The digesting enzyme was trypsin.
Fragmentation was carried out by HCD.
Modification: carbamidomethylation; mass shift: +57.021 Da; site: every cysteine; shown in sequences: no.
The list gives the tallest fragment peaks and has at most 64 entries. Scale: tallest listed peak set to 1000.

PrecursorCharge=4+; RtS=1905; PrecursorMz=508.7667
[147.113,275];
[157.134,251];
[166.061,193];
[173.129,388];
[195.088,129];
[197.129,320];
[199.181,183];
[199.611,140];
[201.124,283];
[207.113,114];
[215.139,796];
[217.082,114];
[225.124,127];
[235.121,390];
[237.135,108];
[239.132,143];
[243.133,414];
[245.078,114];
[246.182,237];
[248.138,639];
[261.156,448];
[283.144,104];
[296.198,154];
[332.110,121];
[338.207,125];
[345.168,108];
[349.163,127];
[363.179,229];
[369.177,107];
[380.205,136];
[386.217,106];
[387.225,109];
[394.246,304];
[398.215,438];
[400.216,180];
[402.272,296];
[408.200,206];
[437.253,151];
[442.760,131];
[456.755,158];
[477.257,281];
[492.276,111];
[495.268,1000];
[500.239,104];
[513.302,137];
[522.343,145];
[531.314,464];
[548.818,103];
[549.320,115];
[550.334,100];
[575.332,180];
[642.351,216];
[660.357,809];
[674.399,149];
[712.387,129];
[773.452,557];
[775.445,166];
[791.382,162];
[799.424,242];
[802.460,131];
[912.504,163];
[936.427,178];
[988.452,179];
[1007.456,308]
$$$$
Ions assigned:
147.113  y(1)
173.129  a(2)
199.611  y(4)^2
201.124  b(2)
248.138  y(5)^2
261.156  y(3)
296.198  b(3)-H2O
349.163  int(PHGG)
363.179  int(HPQ)
380.205  y(4)-H2O
398.215  y(4)
437.253  int(SLVH)
456.755  b(8)^2
495.268  y(5)
500.239  int(HPQH)
513.302  b(9)^2
522.343  a(5)
548.818  b(10)^2
549.320  b(10)^2 M+1
550.334  b(5)
775.445  b(7)
912.504  b(8)
936.427  y(8)
1007.456  y(9)
Proposed peptide: LSLVHPQHIAYYDPHGGK
P(correct): 99%
Modified residues: none | Elemental formula: C94H138N26O25 | Matched intensity: 40% | Neutral mass: 2031.038 Da | Order not shown by the fragments: L1-S2, L3-H5, P6-Q7, Y11-D13